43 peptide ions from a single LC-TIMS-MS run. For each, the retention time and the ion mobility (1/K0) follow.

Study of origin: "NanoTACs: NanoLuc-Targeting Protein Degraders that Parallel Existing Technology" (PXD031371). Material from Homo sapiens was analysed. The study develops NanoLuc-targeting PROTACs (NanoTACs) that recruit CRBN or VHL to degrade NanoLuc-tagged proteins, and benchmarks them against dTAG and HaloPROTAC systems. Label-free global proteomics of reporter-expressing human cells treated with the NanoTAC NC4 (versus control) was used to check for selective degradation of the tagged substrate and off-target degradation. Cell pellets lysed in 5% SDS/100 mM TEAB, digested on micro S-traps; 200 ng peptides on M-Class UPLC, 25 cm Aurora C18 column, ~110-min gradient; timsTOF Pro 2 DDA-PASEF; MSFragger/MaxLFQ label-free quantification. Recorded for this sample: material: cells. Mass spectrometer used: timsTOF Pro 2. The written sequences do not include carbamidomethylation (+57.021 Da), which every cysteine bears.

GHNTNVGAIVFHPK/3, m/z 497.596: 45.1 min, 1/K0 0.807
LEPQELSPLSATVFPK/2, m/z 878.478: 95.7 min, 1/K0 1.111
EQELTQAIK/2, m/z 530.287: 44.1 min, 1/K0 0.845
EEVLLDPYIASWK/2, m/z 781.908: 99.8 min, 1/K0 1.032
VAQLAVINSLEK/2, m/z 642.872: 77.8 min, 1/K0 0.919
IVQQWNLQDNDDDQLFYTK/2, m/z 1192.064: 92.6 min, 1/K0 1.234
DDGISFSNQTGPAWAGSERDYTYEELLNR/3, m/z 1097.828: 97.9 min, 1/K0 1.072
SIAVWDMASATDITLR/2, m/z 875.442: 101.6 min, 1/K0 1.073
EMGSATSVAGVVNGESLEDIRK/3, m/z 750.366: 78.7 min, 1/K0 0.969
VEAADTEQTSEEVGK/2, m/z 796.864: 39.4 min, 1/K0 1.000
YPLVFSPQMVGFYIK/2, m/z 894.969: 109.4 min, 1/K0 1.130
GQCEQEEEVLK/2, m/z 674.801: 41.9 min, 1/K0 0.957
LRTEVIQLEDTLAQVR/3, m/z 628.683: 91.4 min, 1/K0 0.863
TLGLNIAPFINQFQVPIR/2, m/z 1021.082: 112.1 min, 1/K0 1.163
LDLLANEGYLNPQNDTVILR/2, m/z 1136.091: 103.5 min, 1/K0 1.249
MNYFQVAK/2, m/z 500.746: 58.0 min, 1/K0 0.833
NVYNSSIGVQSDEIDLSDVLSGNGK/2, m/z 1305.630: 99.1 min, 1/K0 1.304
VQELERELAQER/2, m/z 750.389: 51.1 min, 1/K0 1.005
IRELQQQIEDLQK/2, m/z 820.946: 63.4 min, 1/K0 1.042
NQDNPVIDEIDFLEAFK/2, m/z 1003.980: 115.2 min, 1/K0 1.129
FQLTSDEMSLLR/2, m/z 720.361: 93.0 min, 1/K0 0.995
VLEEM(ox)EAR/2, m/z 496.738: 41.5 min, 1/K0 0.808
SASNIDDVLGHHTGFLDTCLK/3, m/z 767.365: 86.7 min, 1/K0 0.949
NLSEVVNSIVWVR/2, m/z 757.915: 103.1 min, 1/K0 1.002
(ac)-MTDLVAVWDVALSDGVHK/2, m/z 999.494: 117.9 min, 1/K0 1.250
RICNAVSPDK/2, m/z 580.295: 12.6 min, 1/K0 0.859
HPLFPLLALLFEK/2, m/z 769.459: 116.4 min, 1/K0 1.028
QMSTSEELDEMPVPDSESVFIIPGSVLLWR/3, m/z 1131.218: 116.8 min, 1/K0 1.068
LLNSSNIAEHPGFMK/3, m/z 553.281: 64.7 min, 1/K0 0.820
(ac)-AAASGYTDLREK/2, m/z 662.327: 51.8 min, 1/K0 0.972
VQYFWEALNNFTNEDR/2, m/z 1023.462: 106.7 min, 1/K0 1.139
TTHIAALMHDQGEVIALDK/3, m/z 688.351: 73.9 min, 1/K0 0.855
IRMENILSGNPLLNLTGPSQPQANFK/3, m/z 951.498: 103.2 min, 1/K0 1.014
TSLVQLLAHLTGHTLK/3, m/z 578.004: 101.1 min, 1/K0 0.850
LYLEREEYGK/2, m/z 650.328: 45.6 min, 1/K0 0.960
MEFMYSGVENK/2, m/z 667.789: 67.7 min, 1/K0 0.925
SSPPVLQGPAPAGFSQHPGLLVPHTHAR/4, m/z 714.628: 73.3 min, 1/K0 0.944
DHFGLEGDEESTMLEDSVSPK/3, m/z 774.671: 87.4 min, 1/K0 0.917
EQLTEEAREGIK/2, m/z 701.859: 43.7 min, 1/K0 0.984
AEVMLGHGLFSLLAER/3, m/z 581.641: 101.2 min, 1/K0 0.814
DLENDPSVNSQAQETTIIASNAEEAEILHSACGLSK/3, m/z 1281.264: 98.3 min, 1/K0 1.141
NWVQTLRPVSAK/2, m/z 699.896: 60.0 min, 1/K0 0.984
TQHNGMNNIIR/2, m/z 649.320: 35.7 min, 1/K0 0.903